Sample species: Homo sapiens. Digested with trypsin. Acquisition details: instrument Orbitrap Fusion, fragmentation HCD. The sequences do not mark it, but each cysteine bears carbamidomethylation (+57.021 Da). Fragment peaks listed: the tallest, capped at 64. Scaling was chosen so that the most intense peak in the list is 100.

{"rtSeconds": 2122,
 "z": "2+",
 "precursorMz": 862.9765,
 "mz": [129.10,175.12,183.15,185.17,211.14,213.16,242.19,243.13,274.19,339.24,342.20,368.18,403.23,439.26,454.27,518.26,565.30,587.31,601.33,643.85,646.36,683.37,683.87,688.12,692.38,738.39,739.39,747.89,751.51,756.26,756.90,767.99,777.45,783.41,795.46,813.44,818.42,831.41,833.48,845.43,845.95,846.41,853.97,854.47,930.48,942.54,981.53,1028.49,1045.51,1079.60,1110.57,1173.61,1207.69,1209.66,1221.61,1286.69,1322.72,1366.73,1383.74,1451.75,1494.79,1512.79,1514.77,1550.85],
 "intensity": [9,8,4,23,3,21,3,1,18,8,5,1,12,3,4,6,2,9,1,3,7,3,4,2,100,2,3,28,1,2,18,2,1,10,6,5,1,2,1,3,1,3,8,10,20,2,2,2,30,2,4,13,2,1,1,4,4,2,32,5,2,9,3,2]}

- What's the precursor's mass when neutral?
  From (m/z − 1.00728) × 2 we get 1723.938 Da.

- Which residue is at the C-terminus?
  Arginine (R)

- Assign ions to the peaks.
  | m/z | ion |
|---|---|
| 175.12 | y1 +R |
| 274.19 | y2 +V |
| 403.23 | y3 +E |
| 518.26 | y4 +D |
| 646.36 | y5 +K |
| 783.41 | y6 +H |
| 930.48 | y7 +F |
| 1045.51 | y8 +D |
| 1173.61 | y9 +K |
| 587.31 | y9^2+ |
| 1286.69 | y10 +L |
| 643.85 | y10^2+ |
| 1383.74 | y11 +P |
| 692.38 | y11^2+ |
| 1512.79 | y12 +E |
| 756.90 | y12^2+ |
| 813.44 | y13^2+ +I |
| 213.16 | b2 +VI |
| 342.20 | b3 +E |
| 439.26 | b4 +P |
| 795.46 | b7 +LKD |
| 942.54 | b8 +F |
| 1079.60 | b9 +H |
| 1207.69 | b10 +K |
| 1322.72 | b11 +D |
| 1451.75 | b12 +E |
| 1028.49 | y8-NH3 |
| 1366.73 | y11-NH3 |
| 683.37 | y11-H2O^2+ |
| 683.87 | y11-NH3^2+ |
| 747.89 | y12-H2O^2+ |
| 777.45 | b7-H2O |
| 185.17 | a2 |
| 853.97 | p-H2O^2+ |
| 183.15 | internal PL-CO |
| 211.14 | internal PL |
| 242.19 | internal LK |
| 243.13 | internal IE |
| 339.24 | internal PLK |
| 454.27 | internal PLKD |
| 601.33 | internal PLKDF |
| 738.39 | internal PLKDFH |
| 854.47 | p-H2O^2+ isotope |

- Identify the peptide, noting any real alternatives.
  VIEPLKDFHKDEVR
Chance of being right: 0.99

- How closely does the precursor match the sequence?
  That is an error of +7.4 ppm, since the calculated m/z is 862.9701.

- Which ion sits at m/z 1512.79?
  The peak at m/z 1512.79 comes from y12, that is, the last 12 residues (EPLKDFHKDEVR), charge 1+.

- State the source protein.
  GMP synthase [glutamine-hydrolyzing] (GMPS, P49915), residues 407 to 420.